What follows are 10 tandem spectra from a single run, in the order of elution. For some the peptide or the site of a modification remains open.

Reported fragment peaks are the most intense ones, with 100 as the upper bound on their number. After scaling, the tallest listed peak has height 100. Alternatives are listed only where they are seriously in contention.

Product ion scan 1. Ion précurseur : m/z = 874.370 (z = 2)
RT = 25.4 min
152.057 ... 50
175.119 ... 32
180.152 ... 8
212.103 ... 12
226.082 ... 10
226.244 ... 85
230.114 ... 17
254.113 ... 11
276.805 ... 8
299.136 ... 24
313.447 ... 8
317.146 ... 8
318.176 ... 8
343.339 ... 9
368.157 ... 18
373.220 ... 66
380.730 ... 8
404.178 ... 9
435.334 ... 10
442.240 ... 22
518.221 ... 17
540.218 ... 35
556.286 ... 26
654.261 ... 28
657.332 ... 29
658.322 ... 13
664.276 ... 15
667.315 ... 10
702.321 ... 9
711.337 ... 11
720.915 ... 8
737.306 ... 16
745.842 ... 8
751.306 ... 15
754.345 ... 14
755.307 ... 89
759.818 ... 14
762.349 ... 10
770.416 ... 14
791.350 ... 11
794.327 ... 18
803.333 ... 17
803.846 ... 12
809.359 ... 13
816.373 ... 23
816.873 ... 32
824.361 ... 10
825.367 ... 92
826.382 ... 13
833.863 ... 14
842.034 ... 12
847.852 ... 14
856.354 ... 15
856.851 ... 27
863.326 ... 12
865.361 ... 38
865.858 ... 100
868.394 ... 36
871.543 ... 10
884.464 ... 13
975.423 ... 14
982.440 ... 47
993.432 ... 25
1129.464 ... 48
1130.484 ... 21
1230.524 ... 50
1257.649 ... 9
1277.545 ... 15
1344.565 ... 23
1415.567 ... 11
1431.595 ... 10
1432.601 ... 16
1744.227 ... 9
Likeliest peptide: AASSSNTM[Oxidation]NLTNS[Phospho]PTR, 0.98
Ions assigned:
y1 175.119
b3-H2O 212.103
b3 230.114
b4-H2O 299.136
b4 317.146
y3 373.220
b5 404.178
y4-H3PO4 442.240
b6 518.221
y4 540.218
y5-H3PO4 556.286
y5 654.261
y6-H3PO4 657.332
y11-NH3²⁺ 664.276
y12-H3PO4²⁺ 667.315
y13-NH3²⁺ 751.306
y14-H3PO4²⁺ 754.345
y6 755.307
y13²⁺ 759.818
y7-H3PO4 770.416
y14-H2O²⁺ 794.327
y14²⁺ 803.333
b9-NH3 863.326
precursor-H2O²⁺ 865.361
precursor-NH3²⁺ 865.858
y7 868.394
y8-H3PO4 884.464
b10-H2O 975.423
y8 982.440
b10 993.432
y9 1129.464
y10 1230.524
b13-H3PO4 1277.545
y11 1344.565
y12 1431.595
y12 iso1 1432.601

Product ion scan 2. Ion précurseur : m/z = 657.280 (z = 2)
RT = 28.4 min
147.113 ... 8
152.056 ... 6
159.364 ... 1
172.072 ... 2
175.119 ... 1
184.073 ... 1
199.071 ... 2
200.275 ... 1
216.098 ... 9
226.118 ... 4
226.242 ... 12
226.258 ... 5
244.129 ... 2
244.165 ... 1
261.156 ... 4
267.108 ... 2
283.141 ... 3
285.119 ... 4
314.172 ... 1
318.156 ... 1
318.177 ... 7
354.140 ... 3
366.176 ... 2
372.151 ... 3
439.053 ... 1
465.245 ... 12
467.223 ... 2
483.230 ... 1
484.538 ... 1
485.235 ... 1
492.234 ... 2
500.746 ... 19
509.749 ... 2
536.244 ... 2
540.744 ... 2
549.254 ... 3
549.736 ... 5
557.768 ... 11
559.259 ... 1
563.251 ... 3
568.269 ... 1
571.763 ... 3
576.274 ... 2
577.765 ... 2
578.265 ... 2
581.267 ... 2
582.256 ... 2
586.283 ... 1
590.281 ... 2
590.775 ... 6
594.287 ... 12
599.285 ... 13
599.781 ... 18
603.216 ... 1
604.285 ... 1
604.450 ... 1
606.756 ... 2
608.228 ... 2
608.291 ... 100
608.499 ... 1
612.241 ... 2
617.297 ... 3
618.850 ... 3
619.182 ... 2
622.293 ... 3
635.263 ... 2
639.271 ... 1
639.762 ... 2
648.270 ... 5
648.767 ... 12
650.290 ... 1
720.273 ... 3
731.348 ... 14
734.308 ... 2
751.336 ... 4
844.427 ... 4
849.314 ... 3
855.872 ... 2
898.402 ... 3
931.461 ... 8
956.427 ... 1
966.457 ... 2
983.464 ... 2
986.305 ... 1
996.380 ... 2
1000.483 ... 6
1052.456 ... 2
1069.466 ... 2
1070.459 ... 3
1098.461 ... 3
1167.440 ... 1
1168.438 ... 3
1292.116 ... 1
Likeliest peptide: TNS[Phospho]SLHEFGNK, 0.95
Ions assigned:
y1 147.113
int. GN 172.072
b2-NH3 199.071
b2 216.098
y2-NH3 244.129
y2 261.156
int. HE 267.108
b3-H3PO4 285.119
y3 318.177
y6²⁺ 366.176
b4-H3PO4 372.151
y4 465.245
int. SLHE 467.223
b5-H3PO4 485.235
y9-H3PO4²⁺ 500.746
y9²⁺ 549.736
y10-H3PO4²⁺ 557.768
y5-H2O 576.274
y5 594.287
y10²⁺ 606.756
precursor-H3PO4²⁺ 608.291
b6-H3PO4 622.293
precursor-H2O²⁺ 648.270
precursor-NH3²⁺ 648.767
b6 720.273
y6 731.348
b7-H3PO4 751.336
y7 844.427
b7 849.314
b8-H3PO4 898.402
y8 931.461
b8 996.380
y9-H3PO4 1000.483
b10-H3PO4 1069.466
y9 1098.461
b10 1167.440

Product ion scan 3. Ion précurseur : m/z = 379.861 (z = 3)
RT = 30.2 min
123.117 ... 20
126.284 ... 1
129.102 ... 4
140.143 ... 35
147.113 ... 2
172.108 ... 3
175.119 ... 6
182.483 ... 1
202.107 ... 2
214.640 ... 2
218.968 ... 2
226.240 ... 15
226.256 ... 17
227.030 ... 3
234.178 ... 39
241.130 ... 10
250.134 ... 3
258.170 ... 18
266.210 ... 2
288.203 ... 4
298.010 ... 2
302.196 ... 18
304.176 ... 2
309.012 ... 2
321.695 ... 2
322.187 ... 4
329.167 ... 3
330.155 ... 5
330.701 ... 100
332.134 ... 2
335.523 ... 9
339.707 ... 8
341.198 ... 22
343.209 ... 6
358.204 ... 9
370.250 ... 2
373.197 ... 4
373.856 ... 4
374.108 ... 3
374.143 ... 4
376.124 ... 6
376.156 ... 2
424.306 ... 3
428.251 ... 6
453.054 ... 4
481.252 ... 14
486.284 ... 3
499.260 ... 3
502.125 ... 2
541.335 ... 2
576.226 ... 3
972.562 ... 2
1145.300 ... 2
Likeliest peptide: KIDALS[Phospho]SPAR, 0.50; KIDALSS[Phospho]PAR, 0.40
The doubt is over which residue is modified.
Ions assigned, assuming the first:
y3²⁺ 172.108
y1 175.119
y5-H3PO4²⁺ 250.134
y3 343.209
precursor-H2O³⁺ 373.856
b4 428.251
y5-H3PO4 499.260
b5 541.335

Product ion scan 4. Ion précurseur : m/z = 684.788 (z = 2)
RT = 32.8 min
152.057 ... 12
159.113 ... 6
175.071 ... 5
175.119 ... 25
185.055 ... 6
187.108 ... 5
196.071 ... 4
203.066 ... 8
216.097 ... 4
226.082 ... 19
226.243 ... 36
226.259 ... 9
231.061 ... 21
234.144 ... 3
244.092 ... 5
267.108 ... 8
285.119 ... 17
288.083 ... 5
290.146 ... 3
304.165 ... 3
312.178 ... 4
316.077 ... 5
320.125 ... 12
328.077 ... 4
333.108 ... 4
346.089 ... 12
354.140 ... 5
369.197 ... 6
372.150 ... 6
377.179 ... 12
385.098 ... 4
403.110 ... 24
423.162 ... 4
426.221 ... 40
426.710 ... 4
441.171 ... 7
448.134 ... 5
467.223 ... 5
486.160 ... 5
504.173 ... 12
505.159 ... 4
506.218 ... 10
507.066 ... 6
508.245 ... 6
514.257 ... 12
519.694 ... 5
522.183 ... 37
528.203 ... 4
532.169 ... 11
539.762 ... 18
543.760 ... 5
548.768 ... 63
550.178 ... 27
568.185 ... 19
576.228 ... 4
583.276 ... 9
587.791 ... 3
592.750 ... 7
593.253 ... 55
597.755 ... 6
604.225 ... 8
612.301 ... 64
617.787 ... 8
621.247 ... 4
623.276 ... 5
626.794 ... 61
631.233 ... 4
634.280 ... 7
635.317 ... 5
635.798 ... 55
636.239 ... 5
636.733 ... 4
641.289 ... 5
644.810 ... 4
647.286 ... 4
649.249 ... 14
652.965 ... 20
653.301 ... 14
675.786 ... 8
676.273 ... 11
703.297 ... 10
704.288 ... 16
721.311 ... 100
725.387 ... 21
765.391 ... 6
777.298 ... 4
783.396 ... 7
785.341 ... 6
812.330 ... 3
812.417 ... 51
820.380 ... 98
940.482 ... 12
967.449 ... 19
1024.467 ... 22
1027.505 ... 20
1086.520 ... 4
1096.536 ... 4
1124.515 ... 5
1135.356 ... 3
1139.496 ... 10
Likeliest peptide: SSS[Phospho]SQSIWGGHR, 0.99
Ions assigned:
b2 175.071
y1 175.119
b3-H3PO4 244.092
y2 312.178
y3 369.197
y4 426.221
y9²⁺ 514.257
y10-H3PO4²⁺ 548.768
y10²⁺ 597.755
y5 612.301
precursor-H3PO4²⁺ 635.798
precursor-H2O²⁺ 675.786
precursor-NH3²⁺ 676.273
y6 725.387
y7 812.417
y8 940.482
y9 1027.505
y10-H3PO4 1096.536

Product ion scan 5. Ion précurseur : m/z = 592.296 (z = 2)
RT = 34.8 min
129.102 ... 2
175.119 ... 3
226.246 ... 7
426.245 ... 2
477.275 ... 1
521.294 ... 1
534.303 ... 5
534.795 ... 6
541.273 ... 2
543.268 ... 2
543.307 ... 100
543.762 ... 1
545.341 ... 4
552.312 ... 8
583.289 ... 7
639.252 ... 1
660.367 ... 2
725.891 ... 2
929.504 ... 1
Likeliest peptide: RTVS[Phospho]DVTIGR, 0.65; RT[Phospho]VSDVTIGR, 0.25
The doubt is over which residue is modified.
Ions assigned, assuming the first:
y1 175.119
b4-H3PO4 426.245
b5-H3PO4 541.273
precursor-H3PO4²⁺ 543.307
y5 545.341
precursor-H2O²⁺ 583.289
b5 639.252
y6 660.367
y9-H3PO4 929.504

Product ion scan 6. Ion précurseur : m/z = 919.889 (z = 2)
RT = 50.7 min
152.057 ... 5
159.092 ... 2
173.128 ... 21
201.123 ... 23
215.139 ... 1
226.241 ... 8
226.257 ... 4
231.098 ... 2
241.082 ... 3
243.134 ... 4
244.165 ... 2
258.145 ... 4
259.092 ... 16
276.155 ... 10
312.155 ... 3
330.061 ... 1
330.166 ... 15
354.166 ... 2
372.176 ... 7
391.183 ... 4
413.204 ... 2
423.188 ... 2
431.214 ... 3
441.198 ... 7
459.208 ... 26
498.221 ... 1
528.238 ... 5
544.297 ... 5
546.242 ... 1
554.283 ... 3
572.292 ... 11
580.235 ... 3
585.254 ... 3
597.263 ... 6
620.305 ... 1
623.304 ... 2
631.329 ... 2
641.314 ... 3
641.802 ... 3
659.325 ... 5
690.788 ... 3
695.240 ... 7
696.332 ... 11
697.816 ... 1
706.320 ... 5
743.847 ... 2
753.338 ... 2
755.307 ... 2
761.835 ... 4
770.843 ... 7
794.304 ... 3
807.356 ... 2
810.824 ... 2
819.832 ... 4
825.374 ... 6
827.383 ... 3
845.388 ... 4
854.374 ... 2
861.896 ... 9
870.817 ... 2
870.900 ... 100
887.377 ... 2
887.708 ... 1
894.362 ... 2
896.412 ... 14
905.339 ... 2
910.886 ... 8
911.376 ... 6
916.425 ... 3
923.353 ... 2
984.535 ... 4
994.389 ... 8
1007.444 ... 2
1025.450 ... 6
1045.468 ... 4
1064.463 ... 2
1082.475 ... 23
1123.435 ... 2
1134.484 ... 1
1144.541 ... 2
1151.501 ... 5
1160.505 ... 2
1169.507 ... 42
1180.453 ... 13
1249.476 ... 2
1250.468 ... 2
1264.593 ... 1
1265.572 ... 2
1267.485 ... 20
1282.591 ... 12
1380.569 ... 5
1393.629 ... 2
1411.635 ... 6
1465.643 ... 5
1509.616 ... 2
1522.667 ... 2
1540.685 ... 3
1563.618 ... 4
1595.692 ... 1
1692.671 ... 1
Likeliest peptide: SLEELSGEAEVS[Phospho]HDEK, 0.99
Ions assigned:
a2 173.128
b2 201.123
int. LE-CO 215.139
int. EE-CO 231.098
int. EE-H2O 241.082
int. LE 243.134
y2-H2O 258.145
int. EE 259.092
y2 276.155
b3-H2O 312.155
b3 330.166
int. LEE-H2O 354.166
int. LEE 372.176
y3 391.183
a4 431.214
b4-H2O 441.198
b4 459.208
y4 528.238
a5 544.297
b5-H2O 554.283
b5 572.292
y11-H3PO4²⁺ 585.254
y5-H3PO4 597.263
a6 631.329
b6-H2O 641.314
y12-H3PO4²⁺ 641.802
b6 659.325
y12²⁺ 690.788
y5 695.240
y6-H3PO4 696.332
y13-H3PO4²⁺ 706.320
y13²⁺ 755.307
y14-H3PO4²⁺ 770.843
y6 794.304
y14-H2O²⁺ 810.824
y14²⁺ 819.832
y7-H3PO4 825.374
b8-H2O 827.383
b8 845.388
precursor-H3PO4²⁺ 870.900
y8-H3PO4 896.412
y7-H2O 905.339
precursor-H2O²⁺ 910.886
precursor-NH3²⁺ 911.376
b9 916.425
y7 923.353
y8 994.389
y9-H3PO4 1025.450
b10 1045.468
y10-H3PO4 1082.475
y9 1123.435
b11 1144.541
y11-H3PO4 1169.507
y10 1180.453
y11-H2O 1249.476
y11-NH3 1250.468
y11 1267.485
y12-H3PO4 1282.591
y12 1380.569
y13-H3PO4 1411.635
b14-H3PO4 1465.643
y13 1509.616
y14-H3PO4 1540.685
b14 1563.618
b15 1692.671

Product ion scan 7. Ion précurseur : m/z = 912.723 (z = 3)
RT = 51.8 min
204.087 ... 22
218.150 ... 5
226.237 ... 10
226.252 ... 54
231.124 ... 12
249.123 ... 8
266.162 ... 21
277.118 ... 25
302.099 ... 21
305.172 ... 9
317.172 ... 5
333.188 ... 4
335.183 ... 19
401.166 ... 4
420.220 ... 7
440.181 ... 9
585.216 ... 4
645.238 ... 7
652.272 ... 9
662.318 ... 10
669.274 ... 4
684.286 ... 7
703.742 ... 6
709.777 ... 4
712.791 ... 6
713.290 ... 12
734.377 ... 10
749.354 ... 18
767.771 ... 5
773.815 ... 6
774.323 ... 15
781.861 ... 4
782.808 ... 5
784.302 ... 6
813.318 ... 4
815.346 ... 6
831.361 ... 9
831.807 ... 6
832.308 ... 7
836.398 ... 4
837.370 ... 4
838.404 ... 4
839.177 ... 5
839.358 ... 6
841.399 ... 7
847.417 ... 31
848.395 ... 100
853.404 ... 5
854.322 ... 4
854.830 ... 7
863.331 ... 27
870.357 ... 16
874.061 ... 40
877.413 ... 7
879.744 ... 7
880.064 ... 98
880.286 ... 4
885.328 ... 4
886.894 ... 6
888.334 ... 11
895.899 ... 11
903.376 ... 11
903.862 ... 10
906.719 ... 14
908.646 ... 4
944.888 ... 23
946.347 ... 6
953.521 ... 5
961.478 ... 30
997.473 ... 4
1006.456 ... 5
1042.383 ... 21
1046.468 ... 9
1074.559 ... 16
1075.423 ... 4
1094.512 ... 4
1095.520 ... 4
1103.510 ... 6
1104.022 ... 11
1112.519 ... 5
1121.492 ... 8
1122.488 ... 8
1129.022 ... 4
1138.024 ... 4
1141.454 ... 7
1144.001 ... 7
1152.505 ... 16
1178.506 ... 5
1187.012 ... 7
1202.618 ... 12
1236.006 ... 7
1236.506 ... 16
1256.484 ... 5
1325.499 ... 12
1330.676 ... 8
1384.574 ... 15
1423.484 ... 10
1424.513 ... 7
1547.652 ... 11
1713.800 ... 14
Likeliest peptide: KHS[Phospho]PDSGSS[Phospho]PEHQQLLPVTEC[Carbamidomethyl]SR, 0.60; KHS[Phospho]PDSGS[Phospho]SPEHQQLLPVTEC[Carbamidomethyl]SR, 0.20; KHS[Phospho]PDS[Phospho]GSSPEHQQLLPVTEC[Carbamidomethyl]SR, 0.15
The doubt is over which residue is modified.
Ions assigned, assuming the first:
b2 266.162
b3-H3PO4 335.183
b5 645.238
y5 652.272
b12²⁺ 703.742
y12²⁺ 734.377
b13²⁺ 767.771
b14-H3PO4²⁺ 782.808
y7-NH3 831.361
b14²⁺ 831.807
b14²⁺ iso1 832.308
y14-H2O²⁺ 838.404
b15-H3PO4²⁺ 839.358
y14²⁺ 847.417
y7 848.395
precursor-H3PO4³⁺ 880.064
b15²⁺ 888.334
b16-H3PO4²⁺ 895.899
precursor-H2O³⁺ 906.719
b16²⁺ 944.888
y8 961.478
y18-H3PO4²⁺ 997.473
b10-H3PO4 1042.383
y18²⁺ 1046.468
y9 1074.559
y20-H3PO4²⁺ 1103.510
y20-NH3²⁺ 1144.001
y20²⁺ 1152.505
y21-H3PO4²⁺ 1187.012
y10 1202.618
y21²⁺ 1236.006
y21²⁺ iso1 1236.506
y11 1330.676

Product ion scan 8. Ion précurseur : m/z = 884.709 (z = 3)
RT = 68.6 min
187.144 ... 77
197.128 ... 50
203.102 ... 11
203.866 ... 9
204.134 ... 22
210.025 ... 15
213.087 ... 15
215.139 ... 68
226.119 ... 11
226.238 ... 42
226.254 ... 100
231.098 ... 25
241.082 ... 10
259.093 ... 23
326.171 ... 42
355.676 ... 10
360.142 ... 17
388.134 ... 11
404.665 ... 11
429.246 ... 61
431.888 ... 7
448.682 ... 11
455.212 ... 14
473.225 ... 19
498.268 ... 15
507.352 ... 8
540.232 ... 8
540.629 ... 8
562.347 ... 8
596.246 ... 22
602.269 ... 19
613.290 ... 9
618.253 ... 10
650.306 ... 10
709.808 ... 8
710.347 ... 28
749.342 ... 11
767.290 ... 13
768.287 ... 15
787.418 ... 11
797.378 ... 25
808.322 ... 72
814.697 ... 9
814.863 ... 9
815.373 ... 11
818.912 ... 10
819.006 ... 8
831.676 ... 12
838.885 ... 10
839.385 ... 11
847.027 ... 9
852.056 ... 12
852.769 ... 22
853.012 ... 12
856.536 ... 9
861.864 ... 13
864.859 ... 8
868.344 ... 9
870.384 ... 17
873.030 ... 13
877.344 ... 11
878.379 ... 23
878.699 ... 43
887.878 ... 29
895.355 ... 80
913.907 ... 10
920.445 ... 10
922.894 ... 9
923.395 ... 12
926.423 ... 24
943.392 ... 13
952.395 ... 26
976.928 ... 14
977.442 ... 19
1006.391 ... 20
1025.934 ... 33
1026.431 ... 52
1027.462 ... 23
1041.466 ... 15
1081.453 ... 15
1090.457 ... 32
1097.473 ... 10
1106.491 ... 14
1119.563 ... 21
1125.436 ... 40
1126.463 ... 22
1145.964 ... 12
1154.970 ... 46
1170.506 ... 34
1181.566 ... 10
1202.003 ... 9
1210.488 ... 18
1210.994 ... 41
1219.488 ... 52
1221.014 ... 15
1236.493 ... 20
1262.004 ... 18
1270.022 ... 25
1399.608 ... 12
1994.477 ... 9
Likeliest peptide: LTWMHIHQS[Phospho]WLDESSSDDQEK, 0.85
Ions assigned:
a2 187.144
b2-H2O 197.128
b2 215.139
y7²⁺ 404.665
y11-NH3²⁺ 618.253
y7 808.322
b12²⁺ 814.863
precursor-H3PO4³⁺ 852.056
b13-H2O²⁺ 870.384
y8-H2O 877.344
precursor-H2O³⁺ 878.699
y8 895.355
b14-H2O²⁺ 913.907
b14²⁺ 922.894
b14²⁺ iso1 923.395
y9-H2O 1006.391
y18²⁺ 1126.463
y19-H3PO4²⁺ 1170.506
y19-H2O²⁺ 1210.488
y19-NH3²⁺ 1210.994
y19²⁺ 1219.488
y20-H3PO4²⁺ 1221.014
y20²⁺ 1270.022

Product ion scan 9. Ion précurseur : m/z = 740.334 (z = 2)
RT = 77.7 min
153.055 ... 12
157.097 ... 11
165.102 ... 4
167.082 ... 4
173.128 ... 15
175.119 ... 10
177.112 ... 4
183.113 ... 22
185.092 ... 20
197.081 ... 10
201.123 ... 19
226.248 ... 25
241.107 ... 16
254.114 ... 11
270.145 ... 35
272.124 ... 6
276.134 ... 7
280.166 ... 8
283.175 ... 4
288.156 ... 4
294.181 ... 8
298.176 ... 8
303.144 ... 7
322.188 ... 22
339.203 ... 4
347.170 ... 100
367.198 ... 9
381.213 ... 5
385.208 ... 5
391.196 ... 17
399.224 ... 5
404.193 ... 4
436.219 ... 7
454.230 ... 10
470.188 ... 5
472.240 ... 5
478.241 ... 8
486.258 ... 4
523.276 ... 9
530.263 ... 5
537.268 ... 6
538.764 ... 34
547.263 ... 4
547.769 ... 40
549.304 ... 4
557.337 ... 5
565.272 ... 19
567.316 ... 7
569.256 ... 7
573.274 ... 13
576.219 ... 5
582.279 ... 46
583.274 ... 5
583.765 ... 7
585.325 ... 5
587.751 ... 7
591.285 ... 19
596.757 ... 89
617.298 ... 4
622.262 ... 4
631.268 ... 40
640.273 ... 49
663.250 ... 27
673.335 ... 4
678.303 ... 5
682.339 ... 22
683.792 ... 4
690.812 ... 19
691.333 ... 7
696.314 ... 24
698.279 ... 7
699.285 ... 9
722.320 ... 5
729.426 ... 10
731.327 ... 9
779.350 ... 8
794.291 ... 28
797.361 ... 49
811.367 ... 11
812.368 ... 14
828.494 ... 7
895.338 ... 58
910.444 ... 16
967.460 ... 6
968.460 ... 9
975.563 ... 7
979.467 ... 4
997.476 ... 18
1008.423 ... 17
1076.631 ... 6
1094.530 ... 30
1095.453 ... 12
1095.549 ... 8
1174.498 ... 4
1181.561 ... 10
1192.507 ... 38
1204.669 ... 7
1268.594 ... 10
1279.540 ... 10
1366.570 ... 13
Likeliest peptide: ISSPSLTMSSS[Phospho]FR, 0.70; ISSPSLTMSS[Phospho]SFR, 0.30
The doubt is over which residue is modified.
Ions assigned, assuming the first:
int. SP-CO 157.097
int. SP-H2O 167.082
a2 173.128
y1 175.119
b2-H2O 183.113
int. SP 185.092
b2 201.123
int. SSP-H2O 254.114
b3-H2O 270.145
int. SSP 272.124
int. PSL-H2O 280.166
b3 288.156
int. PSL 298.176
y2 322.188
b4-H2O 367.198
b4 385.208
int. PSLT 399.224
b5-H2O 454.230
b5 472.240
y4-H3PO4 478.241
int. PSLTM 530.263
y10-H3PO4²⁺ 547.769
y5-H3PO4 565.272
b6-H2O 567.316
y4 576.219
b6 585.325
y10-H2O²⁺ 587.751
y11-H3PO4²⁺ 591.285
y10²⁺ 596.757
int. PSLTMS 617.298
y11-H2O²⁺ 631.268
y11²⁺ 640.273
y5 663.250
y12²⁺ 683.792
y6-H3PO4 696.314
precursor-H2O²⁺ 731.327
y6 794.291
y7-H3PO4 797.361
y7 895.338
y8-H3PO4 910.444
y9-H3PO4 997.476
y8 1008.423
y10-H3PO4 1094.530
y9 1095.453
y10-H2O 1174.498
y11-H3PO4 1181.561
y10 1192.507
y12-H3PO4 1268.594
y11 1279.540
y12 1366.570
Probable co-eluting peptide: FQQTFVTAPATLR [z=2] - b2 276.134, b3 404.193, y5 557.337, y7 729.426, y8 828.494, y9 975.563, y11 1204.669

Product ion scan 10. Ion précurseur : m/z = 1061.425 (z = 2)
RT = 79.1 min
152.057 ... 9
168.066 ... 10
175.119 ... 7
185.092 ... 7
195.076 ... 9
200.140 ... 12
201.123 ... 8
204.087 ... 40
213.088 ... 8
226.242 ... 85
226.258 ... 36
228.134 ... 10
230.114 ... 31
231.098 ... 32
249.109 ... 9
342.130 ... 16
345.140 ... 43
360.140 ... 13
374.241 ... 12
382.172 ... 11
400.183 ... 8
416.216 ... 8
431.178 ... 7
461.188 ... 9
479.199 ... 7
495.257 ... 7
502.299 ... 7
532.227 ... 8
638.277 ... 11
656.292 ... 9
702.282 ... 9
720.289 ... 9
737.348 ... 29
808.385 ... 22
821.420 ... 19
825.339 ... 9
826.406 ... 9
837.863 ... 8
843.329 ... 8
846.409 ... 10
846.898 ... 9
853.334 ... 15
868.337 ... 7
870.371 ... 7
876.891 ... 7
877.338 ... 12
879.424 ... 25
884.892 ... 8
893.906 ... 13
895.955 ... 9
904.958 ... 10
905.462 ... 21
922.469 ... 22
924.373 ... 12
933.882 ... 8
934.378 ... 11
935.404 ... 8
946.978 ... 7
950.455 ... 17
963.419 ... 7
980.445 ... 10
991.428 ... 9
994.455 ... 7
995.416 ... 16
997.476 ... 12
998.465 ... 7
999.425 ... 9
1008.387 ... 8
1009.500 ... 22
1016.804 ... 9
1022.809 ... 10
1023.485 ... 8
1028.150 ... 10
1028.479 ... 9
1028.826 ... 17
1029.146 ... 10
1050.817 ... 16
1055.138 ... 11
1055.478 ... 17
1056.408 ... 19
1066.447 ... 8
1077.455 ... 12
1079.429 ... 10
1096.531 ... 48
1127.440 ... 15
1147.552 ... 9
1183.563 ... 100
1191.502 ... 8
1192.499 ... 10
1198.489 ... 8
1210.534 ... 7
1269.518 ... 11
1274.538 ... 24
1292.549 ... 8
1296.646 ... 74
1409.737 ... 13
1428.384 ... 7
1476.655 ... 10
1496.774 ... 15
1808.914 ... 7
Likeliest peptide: NIETS[Phospho]EVAAAM[Oxidation]EETATEET, 0.65; NIET[Phospho]SEVAAAM[Oxidation]EETATEET, 0.20
The doubt is over which residue is modified.
Ions assigned, assuming the first:
a2 200.140
b2 228.134
y2-H2O 231.098
y2 249.109
y3-H2O 360.140
y4-H2O 461.188
y4 479.199
y5-H2O 532.227
b6-H3PO4 656.292
a7 825.339
b8-H3PO4 826.406
b7 853.334
b8 924.373
b9 995.416
y9 1056.408
b10 1066.447
y10 1127.440
y11 1198.489
y12 1269.518

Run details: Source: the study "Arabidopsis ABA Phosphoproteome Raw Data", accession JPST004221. Species of origin: Arabidopsis thaliana. For digestion, trypsin was used. Note that the data were acquired on Q Exactive with HCD fragmentation.